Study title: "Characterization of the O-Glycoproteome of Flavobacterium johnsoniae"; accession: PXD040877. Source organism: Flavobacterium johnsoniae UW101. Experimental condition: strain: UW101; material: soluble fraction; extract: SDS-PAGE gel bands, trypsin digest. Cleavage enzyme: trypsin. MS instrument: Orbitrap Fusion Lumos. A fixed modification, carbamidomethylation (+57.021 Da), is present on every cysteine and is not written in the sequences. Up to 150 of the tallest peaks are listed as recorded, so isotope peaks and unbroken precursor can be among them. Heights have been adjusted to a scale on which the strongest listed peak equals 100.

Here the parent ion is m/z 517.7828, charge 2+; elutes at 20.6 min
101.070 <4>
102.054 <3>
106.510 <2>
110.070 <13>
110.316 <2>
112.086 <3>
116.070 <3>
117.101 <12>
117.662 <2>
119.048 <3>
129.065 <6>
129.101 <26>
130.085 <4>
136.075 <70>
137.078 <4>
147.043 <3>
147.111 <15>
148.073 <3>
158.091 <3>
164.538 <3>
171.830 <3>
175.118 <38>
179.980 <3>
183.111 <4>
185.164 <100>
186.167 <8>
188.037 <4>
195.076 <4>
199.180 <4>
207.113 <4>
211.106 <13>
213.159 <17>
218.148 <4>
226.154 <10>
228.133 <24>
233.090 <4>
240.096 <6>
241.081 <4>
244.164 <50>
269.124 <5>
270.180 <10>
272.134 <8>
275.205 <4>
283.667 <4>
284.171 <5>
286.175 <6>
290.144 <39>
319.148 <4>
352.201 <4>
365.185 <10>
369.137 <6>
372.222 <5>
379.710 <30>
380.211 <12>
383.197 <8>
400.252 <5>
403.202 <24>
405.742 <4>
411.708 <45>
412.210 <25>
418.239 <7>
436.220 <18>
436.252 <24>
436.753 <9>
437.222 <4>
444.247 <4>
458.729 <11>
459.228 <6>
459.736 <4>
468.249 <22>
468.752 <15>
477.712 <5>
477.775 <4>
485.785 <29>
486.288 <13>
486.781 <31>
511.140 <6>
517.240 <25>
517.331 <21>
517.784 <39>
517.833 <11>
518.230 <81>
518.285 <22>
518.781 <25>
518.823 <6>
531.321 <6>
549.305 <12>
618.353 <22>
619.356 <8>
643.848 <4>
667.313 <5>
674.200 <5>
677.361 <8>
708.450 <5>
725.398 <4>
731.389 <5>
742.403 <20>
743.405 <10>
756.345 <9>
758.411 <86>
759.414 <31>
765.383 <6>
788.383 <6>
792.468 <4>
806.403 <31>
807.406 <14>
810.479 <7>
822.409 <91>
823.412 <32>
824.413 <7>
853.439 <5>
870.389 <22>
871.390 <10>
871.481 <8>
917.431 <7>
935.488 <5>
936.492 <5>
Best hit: VIGM(ox)SLKDR
Match probability: 99%
Mods: oxidation on M4; Precursor mass error: -7.7 ppm; Intensity explained: 49%; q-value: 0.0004; Organism: Flavobacterium johnsoniae; Neutral mass: 1033.551 Da
What each peak is: 112.086 (Imm-R-NH3); 158.091 (y1-NH3); 175.118 (y1); 185.164 (a2); 186.167 (a2 isotope); 213.159 (b2); 270.180 (b3); 272.134 (y2-H2O); 290.144 (y2); 379.710 (y7-CH4SO 2+); 380.211 (y7-CH4SO 2+ isotope); 383.197 (y6 2+); 411.708 (y7 2+); 412.210 (y7 2+ isotope); 418.239 (y3); 436.252 (y8-CH4SO 2+); 436.753 (y8-CH4SO 2+ isotope); 468.249 (y8 2+); 468.752 (y8 2+ isotope); 485.785 (precursor-CH4SO 2+); 486.288 (precursor-CH4SO 2+ isotope); 517.784 (precursor 2+); 518.285 (precursor 2+ isotope); 531.321 (y4); 618.353 (y5); 619.356 (y5 isotope); 758.411 (y7-CH4SO); 759.414 (y7-CH4SO isotope); 765.383 (y6); 822.409 (y7); 823.412 (y7 isotope); 824.413 (y7 2nd isotope); 935.488 (y8); 936.492 (y8 isotope)
Looks chimeric with: VQEQIAM(ox)AK, charge 2, m/z 517.27; its peaks: 147.111 (y1); 218.148 (y2); 228.133 (b2); 365.185 (y3); 436.220 (y4); 549.305 (y5); 677.361 (y6); 806.403 (y7)